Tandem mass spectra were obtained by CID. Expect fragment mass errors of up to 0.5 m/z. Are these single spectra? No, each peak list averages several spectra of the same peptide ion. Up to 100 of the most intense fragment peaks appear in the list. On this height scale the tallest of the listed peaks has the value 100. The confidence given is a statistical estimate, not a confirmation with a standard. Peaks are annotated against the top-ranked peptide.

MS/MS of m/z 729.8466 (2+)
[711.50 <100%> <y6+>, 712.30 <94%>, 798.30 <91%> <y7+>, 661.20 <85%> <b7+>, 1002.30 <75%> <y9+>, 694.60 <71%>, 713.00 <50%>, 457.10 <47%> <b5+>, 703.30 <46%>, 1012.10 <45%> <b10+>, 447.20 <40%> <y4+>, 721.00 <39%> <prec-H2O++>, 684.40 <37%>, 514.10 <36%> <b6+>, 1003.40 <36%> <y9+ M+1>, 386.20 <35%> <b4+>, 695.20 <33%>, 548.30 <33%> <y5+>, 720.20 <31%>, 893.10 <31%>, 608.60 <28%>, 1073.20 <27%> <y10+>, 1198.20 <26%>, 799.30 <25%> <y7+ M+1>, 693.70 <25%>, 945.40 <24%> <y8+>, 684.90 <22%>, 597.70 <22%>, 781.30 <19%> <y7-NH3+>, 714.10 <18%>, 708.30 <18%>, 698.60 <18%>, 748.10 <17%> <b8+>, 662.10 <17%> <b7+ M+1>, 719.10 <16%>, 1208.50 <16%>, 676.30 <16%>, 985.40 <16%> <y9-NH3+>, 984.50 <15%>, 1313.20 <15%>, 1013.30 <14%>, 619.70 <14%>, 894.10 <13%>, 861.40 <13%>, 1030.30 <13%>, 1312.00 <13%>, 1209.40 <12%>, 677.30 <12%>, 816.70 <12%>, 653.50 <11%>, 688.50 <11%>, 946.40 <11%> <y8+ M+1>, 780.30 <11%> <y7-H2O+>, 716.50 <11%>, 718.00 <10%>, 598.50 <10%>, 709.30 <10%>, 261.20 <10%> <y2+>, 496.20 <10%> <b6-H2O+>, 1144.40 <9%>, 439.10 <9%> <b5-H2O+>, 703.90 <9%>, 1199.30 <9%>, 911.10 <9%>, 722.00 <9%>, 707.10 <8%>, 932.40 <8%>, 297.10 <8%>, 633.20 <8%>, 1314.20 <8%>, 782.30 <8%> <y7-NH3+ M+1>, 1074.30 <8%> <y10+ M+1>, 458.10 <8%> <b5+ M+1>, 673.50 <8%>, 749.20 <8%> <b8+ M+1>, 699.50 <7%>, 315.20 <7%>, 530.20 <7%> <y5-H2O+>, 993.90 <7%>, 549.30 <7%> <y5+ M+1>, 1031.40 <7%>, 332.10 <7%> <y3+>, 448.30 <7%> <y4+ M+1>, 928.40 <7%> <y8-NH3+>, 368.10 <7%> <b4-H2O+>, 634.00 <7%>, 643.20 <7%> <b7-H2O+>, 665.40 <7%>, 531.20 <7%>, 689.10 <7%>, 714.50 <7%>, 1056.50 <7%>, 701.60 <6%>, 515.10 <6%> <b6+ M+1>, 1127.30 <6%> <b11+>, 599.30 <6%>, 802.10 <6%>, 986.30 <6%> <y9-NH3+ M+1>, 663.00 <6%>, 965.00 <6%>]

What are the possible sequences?
TGQVAGFSYTDANK
Assignment confidence: very strong, 99%

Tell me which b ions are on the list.
b4, b5, b6, b7, b8, b10 and b11.